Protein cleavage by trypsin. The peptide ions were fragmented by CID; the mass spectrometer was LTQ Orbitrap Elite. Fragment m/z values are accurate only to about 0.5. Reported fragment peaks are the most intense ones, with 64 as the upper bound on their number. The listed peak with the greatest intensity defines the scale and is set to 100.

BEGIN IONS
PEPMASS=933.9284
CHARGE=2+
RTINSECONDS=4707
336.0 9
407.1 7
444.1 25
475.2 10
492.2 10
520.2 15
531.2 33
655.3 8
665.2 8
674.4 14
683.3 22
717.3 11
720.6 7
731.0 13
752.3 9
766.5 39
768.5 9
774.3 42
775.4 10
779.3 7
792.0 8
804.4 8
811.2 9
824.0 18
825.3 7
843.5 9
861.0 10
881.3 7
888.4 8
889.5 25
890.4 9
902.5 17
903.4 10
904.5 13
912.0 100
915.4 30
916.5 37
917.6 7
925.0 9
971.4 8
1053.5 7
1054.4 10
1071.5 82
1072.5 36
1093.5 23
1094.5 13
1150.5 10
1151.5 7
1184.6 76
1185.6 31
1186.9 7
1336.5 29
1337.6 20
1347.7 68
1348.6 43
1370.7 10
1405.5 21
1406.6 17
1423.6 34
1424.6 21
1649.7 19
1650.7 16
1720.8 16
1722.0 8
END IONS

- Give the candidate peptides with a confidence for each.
  GYDALYIC[Carbamidomethyl]HGWSPEAK - high

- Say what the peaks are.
  y4 (444.1), y5 +S (531.2), y6 +W (717.3), y7 +G (774.3), y9 +C[Carbamidomethyl]H (1071.5), y10 +I (1184.6), y11 +Y (1347.7), y11²⁺ (674.4), y12²⁺ +L (731.0), y13²⁺ +A (766.5), y14²⁺ +D (824.0), b3 +GYD (336.0), b4 +A (407.1), b5 +L (520.2), b6 +Y (683.3), b9 +IC[Carbamidomethyl]H (1093.5), b10 +G (1150.5), b11 +W (1336.5), b12 +S (1423.6), b14 +PE (1649.7), b14²⁺ (825.3), b15 +A (1720.8), b15²⁺ (861.0), y9-H2O (1053.5), y9-NH3 (1054.4), b6-H2O (665.2), b7-NH3 (779.3), b12-H2O (1405.5), a5 (492.2), a6 (655.3), a7 (768.5), precursor-H2O²⁺ (925.0), y7 isotope (775.4), y9 isotope (1072.5), b9 isotope (1094.5), b10 isotope (1151.5), y10 isotope (1185.6), b11 isotope (1337.6), y11 isotope (1348.6), b12-H2O isotope (1406.6), b12 isotope (1424.6), b14 isotope (1650.7), b15 isotope (1722.0)